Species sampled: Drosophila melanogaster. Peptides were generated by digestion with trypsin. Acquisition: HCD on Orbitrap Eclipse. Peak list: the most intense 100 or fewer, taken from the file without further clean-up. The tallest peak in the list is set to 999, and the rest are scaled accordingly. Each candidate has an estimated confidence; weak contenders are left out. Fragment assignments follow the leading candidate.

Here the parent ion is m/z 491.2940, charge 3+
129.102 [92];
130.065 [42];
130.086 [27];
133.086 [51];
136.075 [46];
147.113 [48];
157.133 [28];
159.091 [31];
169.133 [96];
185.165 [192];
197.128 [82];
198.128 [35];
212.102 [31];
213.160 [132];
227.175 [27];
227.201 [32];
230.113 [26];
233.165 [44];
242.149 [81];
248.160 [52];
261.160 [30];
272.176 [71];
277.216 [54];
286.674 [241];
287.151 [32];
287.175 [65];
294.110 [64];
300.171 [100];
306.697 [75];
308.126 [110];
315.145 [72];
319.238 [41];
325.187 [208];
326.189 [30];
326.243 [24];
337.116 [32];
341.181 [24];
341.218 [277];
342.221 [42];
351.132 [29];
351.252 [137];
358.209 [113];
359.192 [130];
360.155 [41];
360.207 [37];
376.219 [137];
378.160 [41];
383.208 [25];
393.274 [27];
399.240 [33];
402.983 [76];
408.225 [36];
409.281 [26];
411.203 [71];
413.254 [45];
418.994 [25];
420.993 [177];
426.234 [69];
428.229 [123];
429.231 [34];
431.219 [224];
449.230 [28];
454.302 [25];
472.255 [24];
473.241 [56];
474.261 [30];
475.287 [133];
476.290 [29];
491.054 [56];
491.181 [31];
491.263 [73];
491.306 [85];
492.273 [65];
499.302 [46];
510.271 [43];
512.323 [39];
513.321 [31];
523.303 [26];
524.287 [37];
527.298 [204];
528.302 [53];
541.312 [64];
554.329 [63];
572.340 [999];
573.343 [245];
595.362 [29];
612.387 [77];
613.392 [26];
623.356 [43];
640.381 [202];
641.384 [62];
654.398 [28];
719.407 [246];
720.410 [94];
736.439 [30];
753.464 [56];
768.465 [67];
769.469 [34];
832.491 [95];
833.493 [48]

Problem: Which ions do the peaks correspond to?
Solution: [(129.102, "y1-H2O"), (130.086, "y1-NH3"), (147.113, "y1"), (159.091, "imm(W)"), (169.133, "PV-CO internal"), (185.165, "a2"), (197.128, "PV internal"), (212.102, "QT-H2O internal"), (213.160, "b2"), (227.175, "IL internal"), (230.113, "QT internal"), (233.165, "LF-CO internal"), (242.149, "LQ internal"), (248.160, "y2"), (261.160, "LF internal"), (272.176, "WI-CO internal"), (286.674, "y5^2+"), (287.151, "QW-CO internal"), (287.175, "y5^2+ isotope"), (300.171, "WI internal"), (315.145, "QW internal"), (325.187, "PVQ internal"), (326.189, "PVQ internal isotope"), (341.218, "b3"), (342.221, "b3 isotope"), (358.209, "y3-H2O"), (359.192, "y3-NH3"), (360.207, "y6^2+"), (376.219, "y3"), (413.254, "WIL internal"), (426.234, "PVQT internal"), (428.229, "LQW internal"), (429.231, "LQW internal isotope"), (472.255, "FPVQ internal"), (475.287, "y4"), (476.290, "y4 isotope"), (499.302, "a4"), (510.271, "b4-NH3"), (527.298, "b4"), (528.302, "b4 isotope"), (541.312, "LQWI internal"), (554.329, "y5-H2O"), (572.340, "y5"), (573.343, "y5 isotope"), (612.387, "a5"), (613.392, "a5 isotope"), (623.356, "b5-NH3"), (640.381, "b5"), (641.384, "b5 isotope"), (719.407, "y6"), (720.410, "y6 isotope"), (736.439, "b6-NH3"), (753.464, "b6"), (832.491, "y7"), (833.493, "y7 isotope")]

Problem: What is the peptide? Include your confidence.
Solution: VLQWILFPVQTK (99%)

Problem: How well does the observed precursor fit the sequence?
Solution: Calculated m/z: 491.2939; error: +0.2 ppm.

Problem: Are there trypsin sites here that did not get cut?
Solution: No.

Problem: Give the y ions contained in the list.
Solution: y1, y2, y3, y4, y5, y6 and y7.

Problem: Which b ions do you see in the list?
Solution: b2, b3, b4, b5 and b6.